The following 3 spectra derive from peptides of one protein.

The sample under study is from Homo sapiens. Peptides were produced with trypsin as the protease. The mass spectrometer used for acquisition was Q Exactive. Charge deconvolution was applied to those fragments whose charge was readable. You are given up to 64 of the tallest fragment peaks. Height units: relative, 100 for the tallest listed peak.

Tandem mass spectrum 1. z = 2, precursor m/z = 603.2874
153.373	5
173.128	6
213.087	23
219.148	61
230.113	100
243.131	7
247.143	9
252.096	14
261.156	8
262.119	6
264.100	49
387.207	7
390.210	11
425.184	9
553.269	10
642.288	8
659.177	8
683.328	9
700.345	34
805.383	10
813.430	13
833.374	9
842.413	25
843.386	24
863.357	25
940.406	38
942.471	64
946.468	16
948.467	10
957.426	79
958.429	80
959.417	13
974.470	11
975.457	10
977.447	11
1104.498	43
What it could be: {"KNFYFLEMN": "high"}
Annotation: 264.100 = y2 | 390.210 = b3 | 425.184 = int. NFY | 553.269 = b4 | 700.345 = b5 | 813.430 = b6 | 942.471 = b7

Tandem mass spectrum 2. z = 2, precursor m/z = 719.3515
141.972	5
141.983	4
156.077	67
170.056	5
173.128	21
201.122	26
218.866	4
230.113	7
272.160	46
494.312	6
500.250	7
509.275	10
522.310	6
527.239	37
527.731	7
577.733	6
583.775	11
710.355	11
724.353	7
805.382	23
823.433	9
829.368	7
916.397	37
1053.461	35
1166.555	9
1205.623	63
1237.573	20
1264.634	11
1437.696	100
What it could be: {"TVAIHSDVDASSVH": "high"}
Annotation: 156.077 = y1 | 173.128 = a2 | 201.122 = b2 | 272.160 = b3 | 494.312 = a5 | 500.250 = y5 | 522.310 = b5 | 527.239 = y10^2+ | 583.775 = y11^2+ | 710.355 = precursor-H2O^2+ | 724.353 = b7 | 823.433 = b8 | 829.368 = y8 | 916.397 = y9 | 1053.461 = y10 | 1166.555 = y11 | 1237.573 = y12 | 1264.634 = b13-H2O | 1437.696 = precursor

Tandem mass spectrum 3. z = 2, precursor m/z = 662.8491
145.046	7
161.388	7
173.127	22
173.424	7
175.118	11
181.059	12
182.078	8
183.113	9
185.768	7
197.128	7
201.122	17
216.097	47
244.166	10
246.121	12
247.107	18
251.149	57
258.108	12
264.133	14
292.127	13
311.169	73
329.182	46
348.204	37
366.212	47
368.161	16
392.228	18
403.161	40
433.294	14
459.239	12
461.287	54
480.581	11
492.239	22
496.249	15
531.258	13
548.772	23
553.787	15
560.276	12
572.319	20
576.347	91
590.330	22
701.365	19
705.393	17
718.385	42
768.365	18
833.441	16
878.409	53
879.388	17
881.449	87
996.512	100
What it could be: {"LSQYQEPLHLP": "high"}
Annotation: 173.127 = a2 | 183.113 = b2-H2O | 201.122 = b2 | 311.169 = b3-H2O | 329.182 = b3 | 348.204 = y3-H2O | 366.212 = y3 | 461.287 = y4-H2O | 492.239 = b4 | 548.772 = b9^2+ | 553.787 = y9-H2O^2+ | 576.347 = y5 | 705.393 = y6 | 833.441 = y7 | 996.512 = y8

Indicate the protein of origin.
Propionyl-CoA carboxylase alpha chain, mitochondrial (PCCA, P05165).

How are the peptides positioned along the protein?
TVAIHSDVDASSVH (89-102), KNFYFLEMN (343-351), LSQYQEPLHLP (417-427).

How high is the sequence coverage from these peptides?
A total of 34 of 728 residues (5%).